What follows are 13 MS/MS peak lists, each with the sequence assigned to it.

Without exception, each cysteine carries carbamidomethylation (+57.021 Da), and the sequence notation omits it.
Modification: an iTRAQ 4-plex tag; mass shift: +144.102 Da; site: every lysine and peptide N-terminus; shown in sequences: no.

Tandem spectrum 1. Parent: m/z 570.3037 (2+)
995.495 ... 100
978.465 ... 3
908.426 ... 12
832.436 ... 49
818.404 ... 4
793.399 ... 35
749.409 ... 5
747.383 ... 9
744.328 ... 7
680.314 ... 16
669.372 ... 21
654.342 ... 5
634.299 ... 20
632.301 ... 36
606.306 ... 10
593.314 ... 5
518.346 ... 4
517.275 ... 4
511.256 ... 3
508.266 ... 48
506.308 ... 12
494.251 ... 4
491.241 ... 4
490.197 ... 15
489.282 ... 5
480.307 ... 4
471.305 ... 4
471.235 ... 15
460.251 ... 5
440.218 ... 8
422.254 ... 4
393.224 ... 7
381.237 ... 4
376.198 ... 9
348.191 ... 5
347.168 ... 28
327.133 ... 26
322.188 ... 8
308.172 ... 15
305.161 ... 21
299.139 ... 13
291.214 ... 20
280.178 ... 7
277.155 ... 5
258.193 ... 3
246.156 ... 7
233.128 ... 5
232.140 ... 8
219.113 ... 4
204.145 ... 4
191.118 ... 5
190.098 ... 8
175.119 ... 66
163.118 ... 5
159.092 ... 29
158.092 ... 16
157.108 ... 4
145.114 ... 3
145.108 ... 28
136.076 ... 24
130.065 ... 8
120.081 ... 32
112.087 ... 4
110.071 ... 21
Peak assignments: 175.119: y1+ | 322.188: y2+ | 393.224: y3+ | 506.308: y4+ | 669.372: y5+ | 832.436: y6+ | 308.172: b1+ | 471.235: b2+ | 634.299: b3+ | 747.383: b4+ | 157.108: y1-H2O+ | 158.092: y1-NH3+ | 305.161: y2-NH3+ | 376.198: y3-NH3+ | 489.282: y4-NH3+ | 280.178: a1+ | 606.306: a3+ | 348.191: int(YLA) | 440.218: int(YYL) | 511.256: int(YYLA) | 112.087: imm R-NH3 | 120.081: imm F | 136.076: imm Y | 145.108: whole tag
Likeliest peptide: YYYLAFR (high, 99%)
Mass error: -0.4 ppm | Organism: Mus musculus

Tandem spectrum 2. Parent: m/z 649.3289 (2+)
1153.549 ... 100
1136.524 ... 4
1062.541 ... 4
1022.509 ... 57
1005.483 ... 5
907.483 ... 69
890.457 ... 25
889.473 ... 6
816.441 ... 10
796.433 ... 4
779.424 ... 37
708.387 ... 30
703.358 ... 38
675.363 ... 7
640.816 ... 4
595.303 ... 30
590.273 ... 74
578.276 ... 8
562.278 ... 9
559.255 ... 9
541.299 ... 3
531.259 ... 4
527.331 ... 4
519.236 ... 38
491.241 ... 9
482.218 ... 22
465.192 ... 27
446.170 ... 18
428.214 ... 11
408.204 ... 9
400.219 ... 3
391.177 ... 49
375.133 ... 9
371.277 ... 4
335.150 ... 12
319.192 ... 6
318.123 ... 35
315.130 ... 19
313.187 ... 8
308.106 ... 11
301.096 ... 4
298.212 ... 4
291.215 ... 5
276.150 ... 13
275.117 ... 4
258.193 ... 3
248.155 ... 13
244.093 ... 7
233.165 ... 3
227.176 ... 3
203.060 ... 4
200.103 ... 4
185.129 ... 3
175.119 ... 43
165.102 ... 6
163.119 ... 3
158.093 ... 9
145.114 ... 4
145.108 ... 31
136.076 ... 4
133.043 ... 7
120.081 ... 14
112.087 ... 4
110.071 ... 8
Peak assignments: 175.119: y1+ | 335.150: y2+ | 482.218: y3+ | 595.303: y4+ | 708.387: y5+ | 779.424: y6+ | 907.483: y7+ | 1022.509: y8+ | 276.150: b1+ | 391.177: b2+ | 519.236: b3+ | 590.273: b4+ | 703.358: b5+ | 816.441: b6+ | 158.093: y1-NH3+ | 318.123: y2-NH3+ | 465.192: y3-NH3+ | 578.276: y4-NH3+ | 890.457: y7-NH3+ | 1005.483: y8-NH3+ | 248.155: a1+ | 491.241: a3+ | 562.278: a4+ | 675.363: a5+ | 640.816: precursor-NH3++ | 185.129: int(AI) | 200.103: int(QA) | 227.176: int(II) | 244.093: int(DQ) | 298.212: int(AII) | 308.106: int(FC) | 313.187: int(QAI) | 315.130: int(DQA) | 428.214: int(DQAI) | 112.087: imm R-NH3 | 120.081: imm F | 133.043: imm C(cam) | 145.108: whole tag
Likeliest peptide: MDQAIIFCR (high, 99%)
Mass error: -0.6 ppm | Organism: Mus musculus

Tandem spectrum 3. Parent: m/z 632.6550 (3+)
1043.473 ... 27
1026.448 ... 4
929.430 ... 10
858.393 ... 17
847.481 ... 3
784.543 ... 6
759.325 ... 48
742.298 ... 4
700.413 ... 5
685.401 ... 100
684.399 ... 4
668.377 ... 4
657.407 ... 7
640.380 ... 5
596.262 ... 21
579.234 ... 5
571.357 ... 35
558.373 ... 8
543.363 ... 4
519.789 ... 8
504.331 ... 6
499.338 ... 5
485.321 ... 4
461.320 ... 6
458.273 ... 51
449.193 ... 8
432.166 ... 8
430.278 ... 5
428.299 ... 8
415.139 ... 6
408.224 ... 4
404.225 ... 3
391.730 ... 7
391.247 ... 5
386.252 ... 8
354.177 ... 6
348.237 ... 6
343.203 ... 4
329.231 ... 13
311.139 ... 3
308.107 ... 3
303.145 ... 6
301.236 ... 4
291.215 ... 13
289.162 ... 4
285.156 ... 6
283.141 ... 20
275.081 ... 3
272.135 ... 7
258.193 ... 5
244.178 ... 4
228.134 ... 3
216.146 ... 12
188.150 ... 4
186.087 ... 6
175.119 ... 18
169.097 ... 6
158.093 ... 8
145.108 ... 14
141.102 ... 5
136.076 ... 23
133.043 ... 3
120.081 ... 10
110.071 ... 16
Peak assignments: 175.119: y1+ | 289.162: y2+ | 449.193: y3+ | 596.262: y4+ | 759.325: y5+ | 858.393: y6+ | 929.430: y7+ | 1043.473: y8+ | 216.146: b1+ | 329.231: b2+ | 458.273: b3+ | 571.357: b4+ | 685.401: b5+ | 158.093: y1-NH3+ | 272.135: y2-NH3+ | 432.166: y3-NH3+ | 579.234: y4-NH3+ | 742.298: y5-NH3+ | 1026.448: y8-NH3+ | 668.377: b5-NH3+ | 188.150: a1+ | 301.236: a2+ | 430.278: a3+ | 543.363: a4+ | 657.407: a5+ | 141.102: int(PA-CO) | 169.097: int(PA) | 186.087: int(AN) | 228.134: int(LN) | 275.081: int(CN) | 283.141: int(NPA) | 285.156: int(NAV) | 308.107: int(FC) | 311.139: int(YF) | 354.177: int(PANA) | 120.081: imm F | 133.043: imm C(cam) | 136.076: imm Y | 145.108: whole tag
Likeliest peptide: AIELNPANAVYFCNR (high, 99%)
Mass error: -2.6 ppm | Organism: Mus musculus

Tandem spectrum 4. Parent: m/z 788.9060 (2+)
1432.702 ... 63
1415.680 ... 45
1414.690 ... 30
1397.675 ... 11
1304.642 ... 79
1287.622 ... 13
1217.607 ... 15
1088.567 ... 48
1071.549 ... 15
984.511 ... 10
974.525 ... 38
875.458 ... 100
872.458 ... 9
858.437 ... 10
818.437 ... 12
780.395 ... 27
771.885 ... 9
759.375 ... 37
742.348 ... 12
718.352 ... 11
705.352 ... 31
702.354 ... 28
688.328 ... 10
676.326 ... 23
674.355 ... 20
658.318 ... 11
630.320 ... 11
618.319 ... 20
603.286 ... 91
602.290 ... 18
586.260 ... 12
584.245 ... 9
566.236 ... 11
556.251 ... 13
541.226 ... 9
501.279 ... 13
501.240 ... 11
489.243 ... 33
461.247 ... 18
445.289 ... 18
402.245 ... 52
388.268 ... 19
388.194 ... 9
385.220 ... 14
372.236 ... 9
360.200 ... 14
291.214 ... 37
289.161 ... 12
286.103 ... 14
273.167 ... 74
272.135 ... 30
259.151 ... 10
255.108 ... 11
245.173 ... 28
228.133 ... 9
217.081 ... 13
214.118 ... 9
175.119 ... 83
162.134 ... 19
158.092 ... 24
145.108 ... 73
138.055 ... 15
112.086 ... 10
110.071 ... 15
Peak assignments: 175.119: y1+ | 289.161: y2+ | 402.245: y3+ | 618.319: y5+ | 705.352: y6+ | 818.437: y7+ | 875.458: y8+ | 974.525: y9+ | 1088.567: y10+ | 1217.607: y11+ | 1304.642: y12+ | 273.167: b1+ | 360.200: b2+ | 489.243: b3+ | 603.286: b4+ | 702.354: b5+ | 759.375: b6+ | 872.458: b7+ | 158.092: y1-NH3+ | 272.135: y2-NH3+ | 385.220: y3-NH3+ | 688.328: y6-NH3+ | 858.437: y8-NH3+ | 1071.549: y10-NH3+ | 1287.622: y12-NH3+ | 586.260: b4-NH3+ | 742.348: b6-NH3+ | 245.173: a1+ | 461.247: a3+ | 674.355: a5+ | 780.395: precursor-NH3++ | 214.118: int(NV) | 217.081: int(SE) | 228.133: int(LN) | 112.086: imm R-NH3 | 145.108: whole tag
Likeliest peptide: QSENVGLSSELNR (high, 99%)
Mass error: -0.0 ppm | Organism: Mus musculus

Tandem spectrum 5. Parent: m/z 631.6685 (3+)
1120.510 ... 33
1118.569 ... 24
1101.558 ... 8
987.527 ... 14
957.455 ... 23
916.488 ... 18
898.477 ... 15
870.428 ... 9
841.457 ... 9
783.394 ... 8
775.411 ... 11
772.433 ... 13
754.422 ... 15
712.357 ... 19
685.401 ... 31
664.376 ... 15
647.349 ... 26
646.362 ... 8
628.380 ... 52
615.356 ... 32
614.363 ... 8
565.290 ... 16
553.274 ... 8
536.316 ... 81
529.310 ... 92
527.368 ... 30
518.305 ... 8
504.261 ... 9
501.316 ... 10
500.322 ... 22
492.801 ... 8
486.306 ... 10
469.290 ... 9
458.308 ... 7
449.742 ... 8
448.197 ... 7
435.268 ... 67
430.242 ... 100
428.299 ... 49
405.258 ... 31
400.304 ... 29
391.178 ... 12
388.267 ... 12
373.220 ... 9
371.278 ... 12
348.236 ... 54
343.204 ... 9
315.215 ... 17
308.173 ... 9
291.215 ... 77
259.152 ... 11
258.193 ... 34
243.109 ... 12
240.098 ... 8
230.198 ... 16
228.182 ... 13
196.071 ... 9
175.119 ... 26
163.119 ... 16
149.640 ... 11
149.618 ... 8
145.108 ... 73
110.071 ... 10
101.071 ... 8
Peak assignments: 291.215: y1+ | 348.236: y2+ | 435.268: y3+ | 536.316: y4+ | 664.376: y5+ | 258.193: b1+ | 315.215: b2+ | 430.242: b3+ | 529.310: b4+ | 628.380: b5+ | 685.401: b6+ | 772.433: b7+ | 916.488: b9+ | 987.527: b10+ | 1101.558: b11+ | 518.305: y4-H2O+ | 646.362: y5-H2O+ | 647.349: y5-NH3+ | 775.411: y6-NH3+ | 754.422: b7-H2O+ | 841.457: b8-H2O+ | 898.477: b9-H2O+ | 230.198: a1+ | 501.316: a4+ | 243.109: int(NQ) | 101.071: imm Q | 145.108: whole tag
Likeliest peptide: IGDVVGSSGANQQTSGK (high, 99%)
Mass error: -0.3 ppm | Organism: Mus musculus

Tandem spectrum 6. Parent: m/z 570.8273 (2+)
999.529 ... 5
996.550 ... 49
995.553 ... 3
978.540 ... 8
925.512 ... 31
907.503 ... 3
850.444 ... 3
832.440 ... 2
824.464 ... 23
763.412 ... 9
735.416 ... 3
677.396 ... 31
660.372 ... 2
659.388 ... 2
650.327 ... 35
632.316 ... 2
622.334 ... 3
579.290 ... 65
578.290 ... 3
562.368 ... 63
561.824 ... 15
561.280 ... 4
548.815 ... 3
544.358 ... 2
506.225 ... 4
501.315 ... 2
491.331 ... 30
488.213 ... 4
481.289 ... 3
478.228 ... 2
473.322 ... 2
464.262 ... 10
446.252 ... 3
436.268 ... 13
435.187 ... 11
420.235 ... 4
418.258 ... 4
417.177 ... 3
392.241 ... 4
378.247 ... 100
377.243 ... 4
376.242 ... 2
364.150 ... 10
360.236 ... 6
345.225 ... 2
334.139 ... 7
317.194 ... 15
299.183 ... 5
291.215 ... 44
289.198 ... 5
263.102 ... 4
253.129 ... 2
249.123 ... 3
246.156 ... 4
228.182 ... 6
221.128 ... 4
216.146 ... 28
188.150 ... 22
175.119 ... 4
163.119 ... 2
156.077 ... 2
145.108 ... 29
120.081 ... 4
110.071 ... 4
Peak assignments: 291.215: y1+ | 378.247: y2+ | 491.331: y3+ | 562.368: y4+ | 677.396: y5+ | 824.464: y6+ | 925.512: y7+ | 216.146: b1+ | 317.194: b2+ | 464.262: b3+ | 579.290: b4+ | 650.327: b5+ | 763.412: b6+ | 850.444: b7+ | 360.236: y2-H2O+ | 473.322: y3-H2O+ | 544.358: y4-H2O+ | 659.388: y5-H2O+ | 660.372: y5-NH3+ | 907.503: y7-H2O+ | 299.183: b2-H2O+ | 446.252: b3-H2O+ | 561.280: b4-H2O+ | 632.316: b5-H2O+ | 832.440: b7-H2O+ | 188.150: a1+ | 289.198: a2+ | 436.268: a3+ | 622.334: a5+ | 735.416: a6+ | 561.824: precursor-H2O++ | 221.128: int(TF-CO) | 249.123: int(TF) | 263.102: int(FD) | 334.139: int(FDA) | 364.150: int(TFD) | 435.187: int(TFDA) | 120.081: imm F | 145.108: whole tag
Likeliest peptide: ATFDAISK (high, 99%)
Mass error: -2.6 ppm

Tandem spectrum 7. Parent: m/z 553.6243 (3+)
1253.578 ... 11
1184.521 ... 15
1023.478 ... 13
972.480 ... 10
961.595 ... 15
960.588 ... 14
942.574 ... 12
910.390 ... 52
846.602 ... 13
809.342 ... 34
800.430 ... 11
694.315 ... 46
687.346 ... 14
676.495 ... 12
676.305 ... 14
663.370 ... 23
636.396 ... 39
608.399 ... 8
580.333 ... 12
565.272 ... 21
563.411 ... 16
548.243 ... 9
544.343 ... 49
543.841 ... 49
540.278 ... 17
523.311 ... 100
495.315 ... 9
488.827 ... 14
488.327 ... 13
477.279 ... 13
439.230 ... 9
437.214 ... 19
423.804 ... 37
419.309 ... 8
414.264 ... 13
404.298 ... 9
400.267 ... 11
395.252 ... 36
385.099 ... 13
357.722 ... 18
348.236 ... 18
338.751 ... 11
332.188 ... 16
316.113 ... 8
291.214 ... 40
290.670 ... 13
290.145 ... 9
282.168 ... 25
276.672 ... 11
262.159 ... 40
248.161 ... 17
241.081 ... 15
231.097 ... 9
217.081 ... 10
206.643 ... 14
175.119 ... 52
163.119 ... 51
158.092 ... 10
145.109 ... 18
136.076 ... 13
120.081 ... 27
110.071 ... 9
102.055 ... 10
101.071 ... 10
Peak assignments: 175.119: y1+ | 290.145: y2+ | 437.214: y3+ | 565.272: y4+ | 694.315: y5+ | 809.342: y6+ | 910.390: y7+ | 1023.478: y8+ | 282.168: b1+ | 395.252: b2+ | 523.311: b3+ | 262.159: b3++ | 636.396: b4+ | 158.092: y1-NH3+ | 548.243: y4-NH3+ | 676.305: y5-H2O+ | 495.315: a3+ | 608.399: a4+ | 217.081: int(TD) | 101.071: imm Q | 102.055: imm E | 110.071: imm H | 120.081: imm F | 145.109: whole tag
Likeliest peptide: HIQILTDEQFDR (high, 99%)
Mass error: -2.1 ppm | Organism: Mus musculus

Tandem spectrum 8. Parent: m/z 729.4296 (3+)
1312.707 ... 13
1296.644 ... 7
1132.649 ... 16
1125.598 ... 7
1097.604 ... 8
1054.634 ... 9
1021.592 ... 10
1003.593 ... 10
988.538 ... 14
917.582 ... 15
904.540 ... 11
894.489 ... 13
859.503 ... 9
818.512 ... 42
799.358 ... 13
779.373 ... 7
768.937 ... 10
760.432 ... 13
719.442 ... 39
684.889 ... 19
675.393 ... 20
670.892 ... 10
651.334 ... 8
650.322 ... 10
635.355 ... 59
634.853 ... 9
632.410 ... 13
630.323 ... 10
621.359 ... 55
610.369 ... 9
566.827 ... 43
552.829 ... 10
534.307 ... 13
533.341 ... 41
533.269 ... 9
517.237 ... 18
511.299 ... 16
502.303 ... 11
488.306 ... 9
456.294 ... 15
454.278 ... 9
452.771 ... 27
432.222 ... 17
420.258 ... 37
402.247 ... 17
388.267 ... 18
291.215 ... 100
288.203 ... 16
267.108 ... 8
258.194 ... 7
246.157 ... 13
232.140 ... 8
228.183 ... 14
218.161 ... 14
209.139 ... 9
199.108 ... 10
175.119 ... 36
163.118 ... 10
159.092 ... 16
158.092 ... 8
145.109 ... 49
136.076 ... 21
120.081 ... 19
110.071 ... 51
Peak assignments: 291.215: y1+ | 420.258: y2+ | 533.341: y3+ | 632.410: y4+ | 719.442: y5+ | 818.512: y6+ | 917.582: y7+ | 1054.634: y8+ | 246.157: b1+ | 432.222: b3+ | 533.269: b4+ | 904.540: b6+ | 452.771: b6++ | 1003.593: b7+ | 502.303: b7++ | 1132.649: b8+ | 566.827: b8++ | 635.355: b9++ | 684.889: b10++ | 402.247: y2-H2O+ | 768.937: b12-H2O++ | 218.161: a1+ | 267.108: int(EH) | 110.071: imm H | 145.109: whole tag
Likeliest peptide: TGETVKVEHVVSVLEK (high, 99%)
Mass error: -0.6 ppm | Organism: Mus musculus

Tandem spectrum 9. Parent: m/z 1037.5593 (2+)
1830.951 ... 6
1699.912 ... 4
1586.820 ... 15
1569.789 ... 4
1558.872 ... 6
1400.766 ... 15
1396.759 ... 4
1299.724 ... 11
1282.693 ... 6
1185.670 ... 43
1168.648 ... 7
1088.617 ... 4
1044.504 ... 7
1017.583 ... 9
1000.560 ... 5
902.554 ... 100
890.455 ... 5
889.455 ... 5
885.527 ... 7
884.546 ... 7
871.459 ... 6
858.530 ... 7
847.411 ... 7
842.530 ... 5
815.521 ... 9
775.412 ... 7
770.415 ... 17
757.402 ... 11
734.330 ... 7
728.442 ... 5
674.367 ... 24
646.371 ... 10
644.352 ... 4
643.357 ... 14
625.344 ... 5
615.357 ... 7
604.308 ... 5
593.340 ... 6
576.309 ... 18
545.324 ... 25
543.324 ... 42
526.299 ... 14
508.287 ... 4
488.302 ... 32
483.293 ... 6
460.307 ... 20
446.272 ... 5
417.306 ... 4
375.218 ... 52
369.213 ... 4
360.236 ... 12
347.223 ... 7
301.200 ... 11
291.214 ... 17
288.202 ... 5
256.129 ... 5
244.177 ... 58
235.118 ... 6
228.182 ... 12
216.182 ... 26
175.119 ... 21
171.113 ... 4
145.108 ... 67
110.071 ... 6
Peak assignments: 175.119: y1+ | 288.202: y2+ | 446.272: y4+ | 543.324: y5+ | 815.521: y6+ | 902.554: y7+ | 1017.583: y8+ | 1088.617: y9+ | 1185.670: y10+ | 593.340: y10++ | 1299.724: y11+ | 1400.766: y12+ | 1586.820: y14+ | 1699.912: y15+ | 1830.951: y16+ | 244.177: b1+ | 375.218: b2+ | 488.302: b3+ | 545.324: b4+ | 674.367: b5+ | 775.412: b6+ | 889.455: b7+ | 526.299: y5-NH3+ | 884.546: y7-H2O+ | 885.527: y7-NH3+ | 1000.560: y8-NH3+ | 1168.648: y10-NH3+ | 1282.693: y11-NH3+ | 1569.789: y14-NH3+ | 757.402: b6-H2O+ | 216.182: a1+ | 347.223: a2+ | 460.307: a3+ | 646.371: a5+ | 171.113: int(LG) | 256.129: int(PGT) | 360.236: int(SK) | 369.213: int(PGTI) | 643.357: int(PADSK) | 145.108: whole tag | 890.455: b7+ iso1
Likeliest peptide: VMLGETNPADSKPGTIR (high, 99%)
Mass error: -4.4 ppm

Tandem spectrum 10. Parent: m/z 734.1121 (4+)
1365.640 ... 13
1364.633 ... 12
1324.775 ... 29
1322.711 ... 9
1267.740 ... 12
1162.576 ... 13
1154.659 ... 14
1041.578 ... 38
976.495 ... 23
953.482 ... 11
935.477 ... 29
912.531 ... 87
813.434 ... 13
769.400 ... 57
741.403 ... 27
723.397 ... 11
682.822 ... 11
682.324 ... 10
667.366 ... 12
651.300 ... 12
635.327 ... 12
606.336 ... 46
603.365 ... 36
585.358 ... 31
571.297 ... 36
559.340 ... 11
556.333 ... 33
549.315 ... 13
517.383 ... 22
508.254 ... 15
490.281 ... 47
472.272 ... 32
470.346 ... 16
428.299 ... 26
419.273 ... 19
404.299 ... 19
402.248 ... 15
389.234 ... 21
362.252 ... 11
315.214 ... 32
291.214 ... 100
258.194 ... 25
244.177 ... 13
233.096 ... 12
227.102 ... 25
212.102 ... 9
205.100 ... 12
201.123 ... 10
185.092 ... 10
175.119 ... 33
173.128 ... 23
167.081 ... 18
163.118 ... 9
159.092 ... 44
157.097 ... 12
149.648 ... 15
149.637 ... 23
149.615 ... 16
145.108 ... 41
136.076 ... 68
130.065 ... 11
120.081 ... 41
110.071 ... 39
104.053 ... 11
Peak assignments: 291.214: y1+ | 419.273: y2+ | 556.333: y3+ | 813.434: y5+ | 976.495: y6+ | 1162.576: y7+ | 1364.633: y9+ | 682.822: y9++ | 244.177: b1+ | 549.315: b4+ | 606.336: b5+ | 769.400: b6+ | 953.482: b8+ | 402.248: y2-NH3+ | 667.366: y4-NH3+ | 935.477: b8-H2O+ | 741.403: a6+ | 157.097: int(PS-CO) | 167.081: int(PS-H2O) | 173.128: int(SL-CO) | 185.092: int(PS) | 201.123: int(SL) | 205.100: int(TM-CO) | 233.096: int(TM) | 104.053: imm M | 110.071: imm H | 120.081: imm F | 136.076: imm Y | 159.092: imm W | 145.108: whole tag | 1365.640: y9+ iso1
Likeliest peptide: VFGTGYPSLATMTVSDWYEQHQK (high, 99%)
Mass error: -4.0 ppm | Organism: Mus musculus

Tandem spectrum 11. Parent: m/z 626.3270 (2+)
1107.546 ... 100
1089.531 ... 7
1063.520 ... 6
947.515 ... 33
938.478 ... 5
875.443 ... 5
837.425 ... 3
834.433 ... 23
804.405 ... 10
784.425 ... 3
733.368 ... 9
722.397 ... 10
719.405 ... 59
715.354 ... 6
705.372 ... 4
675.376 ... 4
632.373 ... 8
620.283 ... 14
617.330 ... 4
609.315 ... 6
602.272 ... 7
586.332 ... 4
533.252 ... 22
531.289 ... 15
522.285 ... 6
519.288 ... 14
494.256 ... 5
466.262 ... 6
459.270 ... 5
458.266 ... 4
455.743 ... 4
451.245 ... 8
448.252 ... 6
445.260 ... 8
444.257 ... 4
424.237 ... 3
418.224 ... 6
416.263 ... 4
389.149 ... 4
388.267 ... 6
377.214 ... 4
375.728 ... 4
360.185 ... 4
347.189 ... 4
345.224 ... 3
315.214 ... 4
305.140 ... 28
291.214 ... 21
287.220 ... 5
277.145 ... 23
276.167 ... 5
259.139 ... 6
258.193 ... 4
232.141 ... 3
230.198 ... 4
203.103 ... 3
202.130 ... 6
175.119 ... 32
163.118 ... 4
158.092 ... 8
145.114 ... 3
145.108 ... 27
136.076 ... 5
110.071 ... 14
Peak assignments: 175.119: y1+ | 276.167: y2+ | 377.214: y3+ | 448.252: y4+ | 519.288: y5+ | 632.373: y6+ | 719.405: y7+ | 834.433: y8+ | 947.515: y9+ | 305.140: b1+ | 418.224: b2+ | 533.252: b3+ | 620.283: b4+ | 733.368: b5+ | 804.405: b6+ | 875.443: b7+ | 158.092: y1-NH3+ | 259.139: y2-NH3+ | 360.185: y3-NH3+ | 602.272: b4-H2O+ | 715.354: b5-H2O+ | 277.145: a1+ | 705.372: a5+ | 203.103: int(TT) | 145.108: whole tag
Likeliest peptide: CLDSIAATTR (high, 99%)
Mass error: -1.3 ppm | Organism: Mus musculus

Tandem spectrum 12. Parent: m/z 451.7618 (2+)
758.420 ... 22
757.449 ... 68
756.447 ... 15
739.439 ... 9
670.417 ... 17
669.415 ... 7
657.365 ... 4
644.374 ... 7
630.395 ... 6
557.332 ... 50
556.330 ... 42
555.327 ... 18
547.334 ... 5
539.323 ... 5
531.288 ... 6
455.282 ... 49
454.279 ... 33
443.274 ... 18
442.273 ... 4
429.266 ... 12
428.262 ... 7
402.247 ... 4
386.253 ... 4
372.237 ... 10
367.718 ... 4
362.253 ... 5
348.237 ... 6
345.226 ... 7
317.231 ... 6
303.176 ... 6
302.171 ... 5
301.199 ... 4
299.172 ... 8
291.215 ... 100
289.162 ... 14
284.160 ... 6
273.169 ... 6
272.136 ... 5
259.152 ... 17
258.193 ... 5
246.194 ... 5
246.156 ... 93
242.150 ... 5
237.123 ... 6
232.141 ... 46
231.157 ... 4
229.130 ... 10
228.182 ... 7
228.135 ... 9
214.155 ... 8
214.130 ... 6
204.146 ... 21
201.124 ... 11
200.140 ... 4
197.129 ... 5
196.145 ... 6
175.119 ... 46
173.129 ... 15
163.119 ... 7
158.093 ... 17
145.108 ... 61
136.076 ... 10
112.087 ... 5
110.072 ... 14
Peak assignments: 175.119: y1+ | 246.156: y2+ | 531.288: y5+ | 644.374: y6+ | 259.152: b1+ | 372.237: b2+ | 443.274: b3+ | 657.365: b5+ | 158.093: y1-NH3+ | 229.130: y2-NH3+ | 231.157: a1+ | 112.087: imm R-NH3 | 145.108: whole tag
Likeliest peptide: NLAVDAR (fairly high, 95%)
Mass error: -1.4 ppm

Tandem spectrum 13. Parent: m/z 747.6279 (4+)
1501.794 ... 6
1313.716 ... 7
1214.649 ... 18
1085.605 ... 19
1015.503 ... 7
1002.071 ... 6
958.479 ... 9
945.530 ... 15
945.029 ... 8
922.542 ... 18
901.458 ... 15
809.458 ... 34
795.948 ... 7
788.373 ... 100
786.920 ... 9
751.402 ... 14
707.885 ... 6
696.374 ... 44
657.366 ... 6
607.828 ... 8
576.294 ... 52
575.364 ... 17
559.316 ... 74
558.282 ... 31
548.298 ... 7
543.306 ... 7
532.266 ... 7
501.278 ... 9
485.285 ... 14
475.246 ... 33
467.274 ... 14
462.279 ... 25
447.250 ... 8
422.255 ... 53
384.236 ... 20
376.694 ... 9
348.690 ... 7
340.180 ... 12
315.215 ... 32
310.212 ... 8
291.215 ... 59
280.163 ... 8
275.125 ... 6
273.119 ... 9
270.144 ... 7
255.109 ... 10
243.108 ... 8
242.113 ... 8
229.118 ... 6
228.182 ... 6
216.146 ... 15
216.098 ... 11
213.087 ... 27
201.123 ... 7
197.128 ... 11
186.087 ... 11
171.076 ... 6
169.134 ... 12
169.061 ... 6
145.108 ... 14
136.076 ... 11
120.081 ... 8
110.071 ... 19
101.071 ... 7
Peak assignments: 291.215: y1+ | 422.255: y2+ | 559.316: y3+ | 280.163: y3++ | 696.374: y4+ | 348.690: y4++ | 809.458: y5+ | 922.542: y6+ | 1085.605: y7+ | 543.306: y7++ | 1214.649: y8+ | 607.828: y8++ | 1313.716: y9+ | 657.366: y9++ | 707.885: y10++ | 1501.794: y11+ | 751.402: y11++ | 786.920: y12++ | 216.146: b1+ | 315.215: b2+ | 475.246: b3+ | 576.294: b4+ | 788.373: b6+ | 901.458: b7+ | 958.479: b8+ | 1015.503: b9+ | 340.180: y4-NH3++ | 558.282: b4-H2O+ | 447.250: a3+ | 548.298: a4+ | 186.087: int(GQ) | 201.123: int(TV) | 213.087: int(PD) | 216.098: int(NT) | 229.118: int(DI) | 243.108: int(GGQ) | 255.109: int(GNT-H2O) | 273.119: int(GNT) | 275.125: int(HH) | 101.071: imm Q | 110.071: imm H | 136.076: imm Y | 145.108: whole tag
Likeliest peptide: AVCTPDIGGQGNTASTVEYILHHMK (high, 99%)
Mass error: -2.0 ppm | Organism: Mus musculus

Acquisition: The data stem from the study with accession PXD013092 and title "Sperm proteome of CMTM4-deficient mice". Sample species: Mus musculus. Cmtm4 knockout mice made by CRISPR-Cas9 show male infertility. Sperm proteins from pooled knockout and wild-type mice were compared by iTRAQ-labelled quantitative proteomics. Conditions of this sample: material: sperm; itraq mix: Cmtm4 knockout and wild type. For digestion, trypsin was used. The data come from Q Exactive.